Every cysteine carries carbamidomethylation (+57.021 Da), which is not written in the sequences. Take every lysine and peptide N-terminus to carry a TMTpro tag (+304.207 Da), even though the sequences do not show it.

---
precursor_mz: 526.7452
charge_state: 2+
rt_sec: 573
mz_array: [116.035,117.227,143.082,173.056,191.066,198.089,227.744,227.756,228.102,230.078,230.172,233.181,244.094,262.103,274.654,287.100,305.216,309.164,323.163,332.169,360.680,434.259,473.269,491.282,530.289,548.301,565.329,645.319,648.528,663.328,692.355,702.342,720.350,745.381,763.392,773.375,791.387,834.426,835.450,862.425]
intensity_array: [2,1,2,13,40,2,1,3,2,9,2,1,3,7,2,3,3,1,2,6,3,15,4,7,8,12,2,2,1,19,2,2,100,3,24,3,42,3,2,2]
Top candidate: EGGDGAAGD (confidence 99%)
Modified residues: only the fixed ones
Elemental formula: C35[13C]7H66N10[15N]2O19
Mass error: +1.5 ppm
Share of listed intensity explained: 90%
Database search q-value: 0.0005
Protein: 28 kDa heat- and acid-stable phosphoprotein (PDAP1, Q13442)
Location: 42-50
Species: Homo sapiens
Neutral mass: 1051.476 Da
Specificity: one end was not made by the enzyme
Peak identities:
191.066  y2
262.103  y3
434.259  b1
491.282  b2
548.301  b3
663.328  b4
720.350  b5
791.387  b6
862.425  b7
116.035  y1-H2O
173.056  y2-H2O
244.094  y3-H2O
473.269  b2-H2O
530.289  b3-H2O
645.319  b4-H2O
702.342  b5-H2O
773.375  b6-H2O
692.355  a5
763.392  a6
834.426  a7
143.082  int. AA
230.078  int. GGD
287.100  int. GGDG
305.216  whole tag

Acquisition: The biological material was derived from Homo sapiens. Conditions of this sample: material: cells. Proteins were proteolysed with trypsin. Fragmentation used: HCD.